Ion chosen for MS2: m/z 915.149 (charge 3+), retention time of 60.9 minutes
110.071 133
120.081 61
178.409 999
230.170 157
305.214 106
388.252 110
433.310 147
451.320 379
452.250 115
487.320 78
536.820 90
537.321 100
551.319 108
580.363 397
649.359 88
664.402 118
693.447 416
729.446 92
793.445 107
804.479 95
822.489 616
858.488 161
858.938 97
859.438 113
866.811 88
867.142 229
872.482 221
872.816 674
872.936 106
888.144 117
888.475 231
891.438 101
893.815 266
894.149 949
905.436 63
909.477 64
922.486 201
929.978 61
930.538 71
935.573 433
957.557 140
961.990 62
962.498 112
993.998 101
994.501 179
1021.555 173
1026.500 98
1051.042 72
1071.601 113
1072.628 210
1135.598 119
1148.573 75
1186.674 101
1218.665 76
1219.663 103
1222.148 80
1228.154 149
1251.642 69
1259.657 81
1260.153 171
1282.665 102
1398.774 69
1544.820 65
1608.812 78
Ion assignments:
m/z 451.320: y1
m/z 580.363: y2
m/z 693.447: y3
m/z 822.489: y4
m/z 935.573: y5
m/z 1072.628: y6
m/z 536.820: y6^2
m/z 1186.674: y7
m/z 452.250: b1
m/z 551.319: b2
m/z 664.402: b3
m/z 793.445: b4
m/z 922.486: b5
m/z 1021.555: b6
m/z 1135.598: b7
m/z 1282.665: b8
m/z 433.310: y1-H2O
m/z 804.479: y4-H2O
m/z 649.359: y8-NH3^2
m/z 487.320: b2-CH4SO
m/z 729.446: b4-CH4SO
m/z 858.488: b5-CH4SO
m/z 957.557: b6-CH4SO
m/z 1071.601: b7-CH4SO
m/z 1218.665: b8-CH4SO
m/z 893.815: prec-CH4SO^3
m/z 909.477: prec-NH3^3
m/z 110.071: imm H
m/z 120.081: imm F
m/z 305.214: intact tag
m/z 537.321: y6^2+i
m/z 1219.663: b8-CH4SO+i
Peptide: (+304.21)-M(+15.99)VIEEVNFM(+15.99)QNHLEIEK(+304.21)
ID confidence: secure
PTMs: a TMTpro tag on the N-terminus, oxidation on M1, oxidation on M9 and a TMTpro tag on K17
Elemental formula: C108[13C]14H197N25[15N]4O37S2
Bonds covered: 15 of 16
Protein: Shootin-1 (SHTN1, A0MZ66)
Position in protein: 61-77
Precursor neutral mass: 2742.425 Da
Residues the ladder does not order: M9-Q10

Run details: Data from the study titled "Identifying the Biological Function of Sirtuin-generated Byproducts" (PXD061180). The sample was sourced from Homo sapiens. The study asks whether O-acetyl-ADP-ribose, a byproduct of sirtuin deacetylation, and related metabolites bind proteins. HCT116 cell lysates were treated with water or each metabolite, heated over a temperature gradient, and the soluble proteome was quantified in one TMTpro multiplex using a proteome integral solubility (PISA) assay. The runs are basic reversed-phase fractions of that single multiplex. The sample: strain: HCT116; material: cell lysate; extract: soluble fraction after 48-58 °C heat gradient; multiplexed treatments: water control, O-acetyl-ADP-ribose, ADP-ribose, nicotinamide, NAD, AMP (1 mM each). Proteins were subjected to digestion with trypsin. The fragmentation method was HCD, and the measurements were made on Orbitrap Fusion Lumos.